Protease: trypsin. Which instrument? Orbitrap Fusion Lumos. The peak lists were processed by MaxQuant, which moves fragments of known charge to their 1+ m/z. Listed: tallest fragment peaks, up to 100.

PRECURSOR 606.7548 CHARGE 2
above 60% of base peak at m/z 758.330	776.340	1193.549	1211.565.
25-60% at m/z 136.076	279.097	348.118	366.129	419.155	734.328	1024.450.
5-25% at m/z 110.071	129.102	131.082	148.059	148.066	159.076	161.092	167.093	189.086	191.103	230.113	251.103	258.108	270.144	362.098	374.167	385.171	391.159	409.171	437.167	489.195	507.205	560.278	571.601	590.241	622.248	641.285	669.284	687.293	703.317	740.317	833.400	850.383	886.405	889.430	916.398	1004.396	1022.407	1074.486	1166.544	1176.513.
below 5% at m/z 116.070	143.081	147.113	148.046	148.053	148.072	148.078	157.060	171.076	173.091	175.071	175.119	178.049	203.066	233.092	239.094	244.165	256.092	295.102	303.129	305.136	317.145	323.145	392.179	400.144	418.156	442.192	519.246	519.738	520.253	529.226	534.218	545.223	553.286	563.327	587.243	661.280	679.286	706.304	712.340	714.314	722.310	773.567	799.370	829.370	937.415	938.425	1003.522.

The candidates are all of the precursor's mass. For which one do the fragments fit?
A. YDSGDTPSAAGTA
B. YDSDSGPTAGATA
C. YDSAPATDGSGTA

Answer: C
Number of matched b and y ions: 4 for A, 4 for B and 11 for C.

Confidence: 99%
Annotation: 131.082 internal SA-CO, 136.076 imm Y, 159.076 internal SA, 173.091 y_2-H2O, 175.071 internal DS-CO, 191.103 y_2, 203.066 internal DS, 230.113 y_3-H2O, 251.103 a_2, 270.144 internal PAT, 279.097 b_2, 303.129 internal GSGT, 317.145 y_4-H2O, 348.118 b_3-H2O, 366.129 b_3, 374.167 y_5-H2O, 385.171 internal PATD, 392.179 y_5, 409.171 a_4, 419.155 b_4-H2O, 437.167 b_4, 442.192 internal PATDG, 489.195 y_6-H2O, 507.205 y_6, 529.226 internal PATDGS, 534.218 b_5, 587.243 b_6-H2O, 590.241 y_7-H2O, 661.280 y_8-H2O, 679.286 y_8, 706.304 b_7, 758.330 y_9-H2O, 776.340 y_9, 829.370 y_10-H2O, 916.398 y_11-H2O, 1004.396 b_11-H2O, 1022.407 b_11